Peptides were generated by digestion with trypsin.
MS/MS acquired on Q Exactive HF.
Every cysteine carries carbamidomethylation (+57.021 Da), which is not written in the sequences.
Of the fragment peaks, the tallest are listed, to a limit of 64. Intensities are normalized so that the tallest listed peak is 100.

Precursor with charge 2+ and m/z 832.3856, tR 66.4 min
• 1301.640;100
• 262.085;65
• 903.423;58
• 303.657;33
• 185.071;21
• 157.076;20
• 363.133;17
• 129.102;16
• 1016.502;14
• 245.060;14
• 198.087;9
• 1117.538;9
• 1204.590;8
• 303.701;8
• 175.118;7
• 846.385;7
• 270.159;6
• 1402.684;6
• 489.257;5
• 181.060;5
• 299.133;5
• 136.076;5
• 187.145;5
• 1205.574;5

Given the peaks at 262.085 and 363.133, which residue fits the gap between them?
The spacing comes out at 101.048. That corresponds to threonine (T), residue mass 101.048.

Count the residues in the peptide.
Length: 14 residues.

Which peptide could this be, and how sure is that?
- M(ox)NTPSTIGGNWQWR: 99%

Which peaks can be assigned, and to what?
y1 (175.118), y3 (489.257), y7 (903.423), y8 (1016.502), y9 (1117.538), y10 (1204.590), y11 (1301.640), y12 (1402.684), b2 (262.085), b3 (363.133), b2-CH4SO (198.087), b2-NH3 (245.060), b3-CH4SO (299.133)

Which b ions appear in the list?
b2 and b3.

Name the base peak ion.
m/z 1301.640 is assigned as y11, that is, the last 11 residues (PSTIGGNWQWR), charge 1+.

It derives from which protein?
4-alpha-glucanotransferase (malQ, A0AAX1K2T7), residues 460 to 473.

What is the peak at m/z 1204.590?
m/z: 1204.590 | Ion: y10 | Description: the last 10 residues (STIGGNWQWR), charge 1+